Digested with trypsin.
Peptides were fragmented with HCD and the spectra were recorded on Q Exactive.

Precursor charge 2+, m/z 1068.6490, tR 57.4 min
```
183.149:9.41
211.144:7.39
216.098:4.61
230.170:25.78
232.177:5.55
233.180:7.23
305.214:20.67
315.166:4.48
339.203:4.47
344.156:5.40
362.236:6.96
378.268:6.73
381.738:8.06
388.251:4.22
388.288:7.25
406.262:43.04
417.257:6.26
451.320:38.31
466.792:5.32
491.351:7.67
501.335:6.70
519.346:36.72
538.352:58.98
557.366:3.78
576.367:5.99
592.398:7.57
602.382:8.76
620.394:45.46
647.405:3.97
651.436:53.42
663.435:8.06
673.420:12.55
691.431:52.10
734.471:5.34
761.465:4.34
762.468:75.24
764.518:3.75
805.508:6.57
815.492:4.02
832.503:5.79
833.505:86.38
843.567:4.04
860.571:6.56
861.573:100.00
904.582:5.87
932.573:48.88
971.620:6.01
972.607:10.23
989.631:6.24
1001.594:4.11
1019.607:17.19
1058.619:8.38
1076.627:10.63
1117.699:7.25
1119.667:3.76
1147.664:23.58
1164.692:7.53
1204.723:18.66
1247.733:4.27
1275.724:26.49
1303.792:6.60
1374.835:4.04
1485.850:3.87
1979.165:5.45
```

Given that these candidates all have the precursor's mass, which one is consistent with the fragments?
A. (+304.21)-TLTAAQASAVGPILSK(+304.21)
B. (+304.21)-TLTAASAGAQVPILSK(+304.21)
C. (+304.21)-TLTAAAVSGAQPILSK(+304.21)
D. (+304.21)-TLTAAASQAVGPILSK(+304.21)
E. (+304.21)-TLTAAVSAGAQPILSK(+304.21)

C, (+304.21)-TLTAAAVSGAQPILSK(+304.21). A count of matched b and y ions gives 13 for A, 13 for B, 22 for C, 15 for D and 18 for E.

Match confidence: 99%
Peak assignments: y5+ (861.573); b6+ (833.505); b5+ (762.468); y2+ (538.352); y3+ (651.436); b4+ (691.431); b7+ (932.573); b3+ (620.394); b1+ (406.262); y1+ (451.320); b2+ (519.346); b11+ (1275.724); b10+ (1147.664); tag ion (305.214); y9+ (1204.723); b8+ (1019.607); b4-H2O+ (673.420); b9+ (1076.627); y6-NH3+ (972.607); int. PI-CO (183.149); b3-H2O+ (602.382); b9-H2O+ (1058.619); a4+ (663.435); a2+ (491.351); a3+ (592.398); int. PI (211.144); y8+ (1117.699); a1+ (378.268); b2-H2O+ (501.335); y10+ (1303.792); a6+ (805.508); y6+ (989.631); y6-H2O+ (971.620); a7+ (904.582); int. SGAQ (344.156); a5+ (734.471); int. SGA (216.098); int. TAAA (315.166); int. QPI (339.203); a11+ (1247.733); b8-H2O+ (1001.594); y5-H2O+ (843.567); y11+ (1374.835); b6-H2O+ (815.492); b13+ (1485.850); a10+ (1119.667); y4+ (764.518)